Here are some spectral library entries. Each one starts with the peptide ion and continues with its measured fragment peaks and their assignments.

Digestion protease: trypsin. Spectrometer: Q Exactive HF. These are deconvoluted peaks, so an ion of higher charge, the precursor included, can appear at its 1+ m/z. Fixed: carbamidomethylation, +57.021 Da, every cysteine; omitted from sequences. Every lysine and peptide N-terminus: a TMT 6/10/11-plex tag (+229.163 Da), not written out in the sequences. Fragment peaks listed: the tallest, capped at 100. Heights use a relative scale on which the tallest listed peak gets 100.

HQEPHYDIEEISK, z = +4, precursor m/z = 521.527
[136.076,7] [imm Y],
[158.136,1],
[166.061,2],
[170.121,3],
[173.149,4],
[175.119,3],
[176.159,2],
[186.153,2],
[188.160,2],
[192.631,1],
[197.128,4],
[201.123,3] [internal IS],
[207.124,21] [internal PH-CO],
[215.139,4] [internal IE-CO],
[227.102,2] [internal EP],
[230.170,38] [whole tag],
[232.157,2] [y2++],
[235.119,15] [internal PH],
[241.082,4] [internal EE-H2O],
[243.133,1] [internal IE],
[248.147,3] [b2++],
[248.181,3],
[259.092,2] [internal EE],
[273.134,2] [internal HY-CO],
[279.097,3] [internal YD],
[301.129,2] [internal HY],
[308.190,1],
[312.668,6] [b3++],
[329.238,2],
[338.134,1],
[339.233,5] [a1],
[352.682,3] [b4-NH3++],
[359.249,1] [y1-NH3],
[361.195,11] [b4++],
[367.228,17] [b1],
[376.275,37] [y1],
[393.234,3],
[398.145,3],
[398.182,2] [internal PHY],
[406.723,4],
[416.156,6] [internal HYD],
[420.719,2] [b5-H2O++],
[426.140,2],
[444.151,2],
[445.297,3] [y2-H2O],
[458.281,4],
[462.304,4],
[463.307,100] [y2],
[489.293,5],
[495.287,16] [b2],
[497.258,8],
[511.256,5] [b6++],
[513.209,16] [internal PHYD],
[536.307,2],
[557.349,1],
[559.764,3] [b7-H2O++],
[560.256,1] [b7-NH3++],
[576.391,8] [y3],
[596.335,9] [a3],
[598.298,2],
[611.313,7],
[623.326,2],
[624.240,1],
[624.329,56] [b3],
[625.309,2] [b8++],
[626.292,1] [internal PHYDI],
[626.407,1],
[664.363,1],
[672.375,1],
[689.833,4] [b9++],
[705.433,3] [y4],
[721.382,8] [b4],
[753.284,1],
[755.335,1] [internal PHYDIE],
[786.419,2],
[830.446,25] [a5],
[858.440,43] [b5],
[884.377,1],
[884.532,1],
[1136.531,80] [b7]
ID confidence: 99%

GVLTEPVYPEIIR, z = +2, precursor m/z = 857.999
[120.081,20],
[136.076,31] [imm Y],
[137.116,4],
[145.522,4],
[150.996,4],
[158.092,11] [y1-NH3],
[169.133,6] [internal PV-CO],
[173.128,4],
[175.119,67] [y1],
[176.159,7],
[180.255,4],
[184.965,3],
[186.153,12],
[188.159,9],
[190.710,4],
[193.643,4],
[197.128,12] [internal PV],
[197.699,4],
[199.107,5] [internal EP-CO],
[199.180,4],
[201.123,5],
[212.102,10],
[213.086,4],
[213.100,8],
[213.107,72],
[227.102,38] [internal EP],
[230.170,100] [whole tag],
[232.654,4],
[248.180,32],
[259.196,11] [a1],
[267.368,4],
[271.175,4] [y2-NH3],
[287.192,72] [b1],
[297.295,4],
[321.155,4],
[328.147,4] [internal TEP],
[329.238,6],
[340.186,30] [internal PEI],
[356.214,5] [internal EII],
[358.264,60] [a2],
[360.191,8] [internal PVY],
[376.275,17],
[384.258,15] [y3-NH3],
[385.274,6],
[386.259,73] [b2],
[390.165,13] [internal YPE],
[401.286,20] [y3],
[413.746,12],
[430.285,8],
[453.269,6] [internal PEII],
[460.304,4],
[471.349,14] [a3],
[475.254,4],
[487.850,4],
[499.343,32] [b3],
[503.250,5] [internal YPEI],
[510.326,6],
[532.251,11],
[546.289,5],
[546.363,4],
[549.277,82],
[572.271,4],
[582.381,4] [b4-H2O],
[583.862,4],
[586.286,6] [internal PVYPE],
[586.372,4],
[597.486,4],
[597.859,11],
[600.390,23] [b4],
[610.354,16] [y5-NH3],
[627.381,22] [y5],
[639.447,4],
[672.169,4],
[678.626,4],
[685.406,8],
[688.909,5],
[701.437,18] [a5],
[711.423,9] [b5-H2O],
[729.433,62] [b5],
[790.443,8] [y6],
[826.486,24] [b6],
[897.560,9] [a7],
[925.555,28] [b7],
[969.538,7] [y8-NH3],
[986.565,86] [y8],
[1029.632,21],
[1043.138,4],
[1047.643,50],
[1060.621,8] [a8],
[1063.540,4],
[1088.616,14] [b8],
[1097.590,6] [y9-H2O],
[1115.605,5] [y9],
[1125.936,6],
[1216.651,21] [y10],
[1329.735,14] [y11],
[1428.810,4] [y12],
[1485.827,5],
[1557.864,36],
[1559.870,27]
ID confidence: 99%

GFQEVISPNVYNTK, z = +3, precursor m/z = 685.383
[120.081,3] [imm F],
[123.256,1],
[131.429,1],
[136.076,14] [imm Y],
[151.897,1],
[157.097,4] [internal SP-CO],
[167.081,10] [internal SP-H2O],
[169.097,1],
[173.149,2],
[175.157,2],
[183.113,2] [internal IS-H2O],
[184.108,10] [internal PN-CO],
[185.092,7] [internal SP],
[186.123,5],
[186.153,2],
[188.159,4],
[201.123,3] [internal IS],
[212.103,41] [internal PN],
[212.802,41],
[219.146,1],
[230.170,54] [whole tag],
[235.144,2],
[241.081,2],
[248.180,6],
[266.149,3],
[281.662,2],
[287.191,6] [b1],
[299.134,4] [internal SPN],
[303.878,2],
[311.171,14] [internal PNV],
[315.258,2],
[316.706,2],
[321.486,1],
[331.218,3],
[346.182,3],
[359.212,8],
[375.008,2],
[376.275,35] [y1],
[382.179,1],
[398.203,1] [internal SPNV],
[400.766,2],
[406.264,3] [a2],
[407.202,1],
[429.212,4],
[434.259,14] [b2],
[450.740,1],
[451.286,4],
[452.824,1],
[477.323,23] [y2],
[478.595,1],
[489.358,3],
[534.322,4] [a3],
[534.343,2],
[562.317,29] [b3],
[573.355,6] [y3-H2O],
[574.338,10] [y3-NH3],
[586.279,1],
[591.365,33] [y3],
[607.328,3],
[618.562,1],
[663.365,20] [a4],
[691.360,100] [b4],
[717.460,2],
[735.385,2],
[736.417,3] [y4-H2O],
[754.428,30] [y4],
[762.434,12] [a5],
[764.410,2],
[789.440,2],
[790.427,55] [b5],
[853.496,4] [y5],
[864.481,1],
[882.451,2],
[903.510,19] [b6],
[944.133,1],
[966.684,1],
[968.540,2],
[972.530,4] [b7-H2O],
[978.510,1],
[990.542,9] [b7],
[1042.182,2],
[1064.586,2] [y7],
[1202.644,1],
[1209.068,1],
[1213.689,2],
[1400.999,2],
[1539.529,2],
[1568.391,1],
[1895.358,1],
[1901.596,1],
[1927.345,1]
ID confidence: 99%

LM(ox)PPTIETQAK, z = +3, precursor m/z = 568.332
[120.081,8],
[136.076,5],
[140.070,4],
[155.081,6],
[158.092,3],
[167.081,3],
[167.118,2] [internal PP-CO],
[169.061,1],
[171.113,4] [internal PT-CO],
[173.150,2],
[175.119,10],
[176.159,4],
[181.097,4] [internal PT-H2O],
[185.092,3],
[186.152,2],
[187.144,2] [internal TI-CO],
[188.159,2],
[195.076,6],
[195.113,2] [internal PP],
[199.108,3] [internal PT],
[203.102,1],
[212.103,4] [internal TQ-H2O],
[212.748,26],
[213.087,6],
[215.139,3] [internal TI],
[230.113,8] [internal TQ],
[230.170,66] [whole tag],
[234.143,1],
[243.133,3] [internal IE],
[245.648,17],
[248.180,7],
[268.165,9],
[278.149,19] [internal PPT-H2O],
[279.184,6],
[288.202,3],
[296.160,6] [internal PPT],
[299.673,4],
[301.207,2],
[315.259,12] [a1],
[323.134,3],
[328.704,2],
[343.254,52] [b1],
[345.196,3],
[370.221,3],
[376.275,52] [y1],
[381.249,5],
[384.219,6],
[393.224,5],
[394.764,3],
[398.297,9],
[400.275,3],
[426.290,37] [b2-CH4SO],
[426.763,4],
[438.265,3],
[447.312,68] [y2],
[474.265,3],
[489.284,1],
[490.289,100] [b2],
[495.227,1],
[523.343,2] [b3-CH4SO],
[533.200,1],
[538.286,3] [internal PPTIE],
[543.307,2],
[558.344,18] [y3-NH3],
[575.370,18] [y3],
[587.340,2] [b3],
[621.323,2],
[657.350,8],
[659.390,1] [y4-NH3],
[662.370,2],
[676.418,19] [y4],
[693.447,5],
[703.434,6],
[718.409,2],
[721.443,10] [b5-CH4SO],
[741.413,3],
[757.446,4] [a5],
[767.431,12] [b5-H2O],
[770.430,1],
[785.442,17] [b5],
[787.450,6] [y5-H2O],
[805.459,4] [y5],
[806.531,4],
[834.528,2] [b6-CH4SO],
[870.530,1] [a6],
[898.524,4] [b6],
[922.419,7],
[963.565,2] [b7-CH4SO],
[978.517,4],
[1027.564,2] [b7],
[1056.714,1],
[1392.046,1]
ID confidence: 99%

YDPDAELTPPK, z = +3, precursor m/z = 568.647
[120.081,4],
[133.043,2],
[136.076,4] [imm Y],
[147.076,3],
[152.107,2],
[158.093,1],
[159.077,1],
[171.113,6] [internal TP-CO],
[173.150,2],
[175.119,6],
[175.156,2],
[181.097,2] [internal TP-H2O],
[184.061,2],
[185.092,1] [internal DP-CO],
[186.153,2],
[188.159,3],
[197.129,2] [internal LT-H2O],
[198.087,1],
[199.108,2] [internal TP],
[200.139,2],
[201.087,5] [internal AE],
[213.087,3] [internal DP],
[215.139,5] [internal LT],
[229.166,1],
[230.170,55] [whole tag],
[237.168,15] [y2++],
[238.119,2],
[241.082,1],
[248.181,2],
[249.098,2],
[273.212,2],
[284.124,2] [internal PDA],
[285.694,23] [y3++],
[293.184,4],
[306.690,3],
[315.259,3],
[317.205,2],
[326.170,2],
[331.253,2],
[343.254,5],
[345.196,2],
[359.249,3] [y1-NH3],
[360.673,2],
[365.238,7] [a1],
[376.275,81] [y1],
[393.233,11] [b1],
[422.733,4],
[436.275,4],
[445.267,1],
[447.312,3],
[455.318,1] [y2-H2O],
[460.277,1],
[472.325,3],
[473.328,100] [y2],
[474.294,9],
[507.258,2],
[508.260,81] [b2],
[508.380,2],
[528.193,1],
[552.370,2] [y3-H2O],
[559.382,1],
[570.381,37] [y3],
[587.378,5],
[604.330,1],
[605.312,4] [b3],
[622.339,1],
[627.401,2],
[648.354,2],
[651.319,2],
[671.429,6] [y4],
[673.372,1],
[701.365,2],
[701.420,3],
[702.369,3],
[715.603,1],
[715.649,2],
[719.336,1],
[720.340,60] [b4],
[763.382,4] [a5],
[791.377,26] [b5],
[792.444,2],
[892.424,17] [a6],
[920.419,41] [b6],
[978.504,3],
[1033.501,2] [b7]
ID confidence: 99%